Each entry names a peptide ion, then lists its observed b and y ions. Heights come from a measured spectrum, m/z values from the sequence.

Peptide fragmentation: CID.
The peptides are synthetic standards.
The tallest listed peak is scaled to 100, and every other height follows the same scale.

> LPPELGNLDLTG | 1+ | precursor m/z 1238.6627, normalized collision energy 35
(437.24,13)(b(4)) (550.32,13)(b(5)) (607.34,9)(b(6)) (689.35,4)(y(7)) (721.39,39)(b(7)) (802.43,16)(y(8)) (834.47,33)(b(8)) (931.47,20)(y(9))
(949.50,78)(b(9)) (1028.53,80)(y(10)) (1062.58,100)(b(10)) (1125.58,67)(y(11)) (1163.63,72)(b(11))

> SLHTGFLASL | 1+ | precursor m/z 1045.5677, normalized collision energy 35
(338.18,3)(b(3)) (439.23,7)(b(4)) (496.25,5)(b(5)) (607.34,5)(y(6)) (643.32,28)(b(6)) (708.39,7)(y(7)) (756.40,54)(b(7)) (827.44,100)(b(8))
(845.45,47)(y(8)) (914.47,59)(b(9))

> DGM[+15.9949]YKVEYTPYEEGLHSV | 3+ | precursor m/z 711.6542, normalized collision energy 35
(320.09,2)(b(3)) (342.18,6)(y(3)) (455.26,2)(y(4)) (467.22,4)(y(8)^2+) (483.15,2)(b(4)) (501.72,2)(b(8)^2+) (512.28,11)(y(5)) (515.75,100)(y(9)^2+)
(552.24,34)(b(9)^2+) (566.27,23)(y(10)^2+) (600.77,6)(b(10)^2+) (611.25,6)(b(5)) (641.33,13)(y(6)) (647.80,11)(y(11)^2+) (682.30,9)(b(11)^2+) (746.82,4)(b(12)^2+)
(770.37,15)(y(7)) (811.34,13)(b(13)^2+) (825.90,4)(y(14)^2+) (839.36,6)(b(7)) (896.39,17)(b(15)^2+) (907.44,6)(y(15)^2+) (933.43,13)(y(8)) (964.92,26)(b(16)^2+)
(1002.42,13)(b(8)) (1008.44,9)(b(17)^2+) (1009.46,2)(y(17)^2+) (1030.48,43)(y(9)) (1103.47,34)(b(9))

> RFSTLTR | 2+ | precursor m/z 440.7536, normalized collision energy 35
(175.12,78)(y(1)) (245.65,6)(y(4)^2+) (276.17,22)(y(2)) (304.18,6)(b(2)) (353.70,17)(b(6)^2+) (362.70,11)(y(6)^2+) (389.25,11)(y(3)) (391.21,11)(b(3))
(490.30,17)(y(4)) (492.26,22)(b(4)) (577.33,61)(y(5)) (605.34,100)(b(5)) (706.39,100)(b(6)) (724.40,100)(y(6))

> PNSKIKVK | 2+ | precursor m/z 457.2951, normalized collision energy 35
(147.11,18)(y(1)) (212.10,3)(b(2)) (214.12,2)(b(4)^2+) (244.18,3)(y(4)^2+) (246.18,14)(y(2)) (270.66,2)(b(5)^2+) (299.14,45)(b(3)) (308.23,4)(y(5)^2+)
(334.71,3)(b(6)^2+) (351.75,6)(y(6)^2+) (374.28,15)(y(3)) (384.24,4)(b(7)^2+) (408.77,4)(y(7)^2+) (427.23,14)(b(4)) (487.36,85)(y(4)) (540.31,9)(b(5))
(615.46,100)(y(5)) (668.41,17)(b(6)) (702.49,6)(y(6)) (767.48,32)(b(7)) (816.53,4)(y(7))

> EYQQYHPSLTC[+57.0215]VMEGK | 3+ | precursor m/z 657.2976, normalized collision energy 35
(333.18,2)(y(3)) (362.16,2)(y(6)^2+) (412.69,4)(y(7)^2+) (421.17,1)(b(3)) (464.22,4)(y(4)) (561.27,7)(y(10)^2+) (563.29,4)(y(5)) (629.80,33)(y(11)^2+)
(711.33,90)(y(12)^2+) (712.29,17)(b(5)) (723.32,5)(y(6)) (775.36,100)(y(13)^2+) (824.36,5)(y(7)) (839.39,13)(y(14)^2+) (1121.53,2)(y(10))

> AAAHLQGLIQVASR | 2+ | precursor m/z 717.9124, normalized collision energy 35
(262.15,6)(y(2)) (333.19,13)(y(3)) (351.18,24)(b(4)) (393.75,4)(y(7)^2+) (432.26,13)(y(4)) (464.26,48)(b(5)) (542.83,2)(y(10)^2+) (560.32,26)(y(5))
(592.32,39)(b(6)) (611.36,92)(y(11)^2+) (630.86,1)(b(13)^2+) (646.88,38)(y(12)^2+) (649.34,9)(b(7)) (673.40,29)(y(6)) (682.39,6)(y(13)^2+) (762.43,22)(b(8))
(786.48,13)(y(7)) (843.50,81)(y(8)) (875.51,21)(b(9)) (971.56,100)(y(9)) (1003.57,9)(b(10)) (1084.65,57)(y(10)) (1102.64,13)(b(11)) (1173.67,8)(b(12))
(1221.71,3)(y(11)) (1260.71,2)(b(13))

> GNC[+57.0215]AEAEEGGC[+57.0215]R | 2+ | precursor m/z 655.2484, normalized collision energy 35
(332.10,18)(b(3)) (335.15,11)(y(2)) (354.14,1)(y(6)^2+) (389.66,1)(y(7)^2+) (392.17,20)(y(3)) (403.14,12)(b(4)) (449.19,66)(y(4)) (489.70,2)(y(9)^2+)
(532.18,29)(b(5)) (569.72,54)(y(10)^2+) (578.24,68)(y(5)) (603.22,22)(b(6)) (626.74,2)(y(11)^2+) (707.28,70)(y(6)) (732.26,14)(b(7)) (778.31,100)(y(7))
(861.30,32)(b(8)) (907.36,77)(y(8)) (918.33,9)(b(9)) (975.35,6)(b(10)) (978.39,48)(y(9)) (1135.38,7)(b(11)) (1138.43,6)(y(10))

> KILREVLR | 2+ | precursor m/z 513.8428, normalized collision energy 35
(175.12,50)(y(1)) (242.19,17)(b(2)) (288.20,8)(y(2)) (387.27,25)(y(3)) (393.25,17)(y(6)^2+) (426.79,8)(b(7)^2+) (449.80,42)(y(7)^2+) (640.41,25)(b(5))
(739.48,17)(b(6)) (785.50,100)(y(6)) (852.57,75)(b(7)) (898.58,92)(y(7))

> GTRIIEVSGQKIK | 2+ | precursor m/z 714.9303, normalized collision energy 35
(260.20,6)(y(2)) (315.18,5)(b(3)) (330.71,3)(y(6)^2+) (385.23,3)(b(7)^2+) (388.29,2)(y(3)) (428.26,5)(b(4)) (428.75,2)(b(8)^2+) (457.26,1)(b(9)^2+)
(501.30,2)(y(9)^2+) (516.35,2)(y(4)) (521.29,5)(b(10)^2+) (541.35,13)(b(5)) (557.85,2)(y(10)^2+) (573.37,6)(y(5)) (585.34,12)(b(11)^2+) (635.90,3)(y(11)^2+)
(641.88,100)(b(12)^2+) (660.40,18)(y(6)) (670.39,44)(b(6)) (686.42,15)(y(12)^2+) (759.47,16)(y(7)) (769.46,36)(b(7)) (856.49,21)(b(8)) (888.51,6)(y(8))
(913.51,10)(b(9)) (1001.60,6)(y(9)) (1041.57,58)(b(10)) (1114.68,6)(y(10)) (1169.66,29)(b(11)) (1282.75,5)(b(12))

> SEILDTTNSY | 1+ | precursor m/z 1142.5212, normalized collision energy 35
(330.17,3)(b(3)) (383.16,2)(y(3)) (443.25,6)(b(4)) (484.20,4)(y(4)) (558.28,8)(b(5)) (585.25,12)(y(5)) (659.32,29)(b(6)) (700.28,12)(y(6))
(760.37,28)(b(7)) (813.36,22)(y(7)) (874.42,24)(b(8)) (926.45,32)(y(8)) (961.45,100)(b(9))

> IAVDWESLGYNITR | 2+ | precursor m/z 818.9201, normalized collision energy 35
(276.17,7)(y(2)) (284.20,2)(b(3)) (389.25,5)(y(3)) (399.22,6)(b(4)) (503.29,36)(y(4)) (585.30,8)(b(5)) (619.81,2)(y(10)^2+) (666.36,30)(y(5))
(677.33,1)(y(11)^2+) (714.35,17)(b(6)) (723.38,100)(y(6)) (726.86,10)(y(12)^2+) (762.38,2)(y(13)^2+) (801.38,19)(b(7)) (836.46,21)(y(7)) (914.46,27)(b(8))
(923.49,52)(y(8)) (971.48,11)(b(9)) (1052.54,35)(y(9)) (1134.55,14)(b(10)) (1238.62,18)(y(10)) (1248.59,4)(b(11)) (1353.64,15)(y(11)) (1361.67,9)(b(12))
(1452.71,3)(y(12)) (1462.72,3)(b(13))

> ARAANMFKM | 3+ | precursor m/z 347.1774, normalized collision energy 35
(150.06,7)(y(1)) (185.61,2)(b(4)^2+) (213.11,5)(y(3)^2+) (228.15,4)(b(2)) (242.63,20)(b(5)^2+) (278.15,35)(y(2)) (299.18,48)(b(3)) (308.16,22)(b(6)^2+)
(335.66,11)(y(5)^2+) (370.22,10)(b(4)) (371.17,2)(y(6)^2+) (381.69,3)(b(7)^2+) (425.22,100)(y(3)) (445.74,5)(b(8)^2+) (484.26,20)(b(5)) (484.74,6)(y(8)^2+)
(556.26,22)(y(4)) (615.30,3)(b(6)) (762.37,1)(b(7))